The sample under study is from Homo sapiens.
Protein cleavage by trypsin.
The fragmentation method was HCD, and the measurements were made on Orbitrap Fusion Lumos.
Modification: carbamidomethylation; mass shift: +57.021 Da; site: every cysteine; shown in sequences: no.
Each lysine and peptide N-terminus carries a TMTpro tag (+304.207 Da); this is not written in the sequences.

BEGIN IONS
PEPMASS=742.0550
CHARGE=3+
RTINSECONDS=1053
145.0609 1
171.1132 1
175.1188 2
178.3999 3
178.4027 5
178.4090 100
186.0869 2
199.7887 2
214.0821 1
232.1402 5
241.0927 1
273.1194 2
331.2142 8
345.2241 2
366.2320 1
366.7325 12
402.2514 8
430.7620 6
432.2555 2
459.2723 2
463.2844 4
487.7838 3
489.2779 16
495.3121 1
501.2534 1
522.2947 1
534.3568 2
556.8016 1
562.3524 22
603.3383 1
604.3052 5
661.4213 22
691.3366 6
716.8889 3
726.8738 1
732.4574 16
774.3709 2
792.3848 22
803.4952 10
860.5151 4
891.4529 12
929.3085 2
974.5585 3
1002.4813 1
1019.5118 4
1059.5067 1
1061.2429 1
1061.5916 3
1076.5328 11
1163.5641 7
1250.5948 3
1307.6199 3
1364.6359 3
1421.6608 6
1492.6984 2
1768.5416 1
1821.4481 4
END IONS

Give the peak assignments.
145.06: int. GS
171.11: int. AV
175.12: y1
186.09: int. GQ
232.14: y2
273.12: int. SGQ
345.22: y3
432.26: y4
463.28: b2
489.28: y5
501.25: y10-H2O²⁺
534.36: a3
562.35: b3
604.31: y6
661.42: b4
691.34: y7
732.46: b5
774.37: y8-H2O
792.38: y8
803.50: b6
860.52: b7
891.45: y9
974.56: b9
1002.48: y10-NH3
1019.51: y10
1059.51: y11-NH3
1061.59: b10
1076.53: y11
1163.56: y12
1250.59: y13
1307.62: y14
1364.64: y15
1421.66: y16
1492.70: y17

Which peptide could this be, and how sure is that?
SAVVAAGGGSSGQVTSN(+0.98)GSIGR [very high]

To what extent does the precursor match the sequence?
The calculated m/z comes out at 742.0545, for an error of +0.7 ppm.

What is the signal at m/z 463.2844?
m/z 463.2844: b2, the first 2 residues (SA), charge 1+.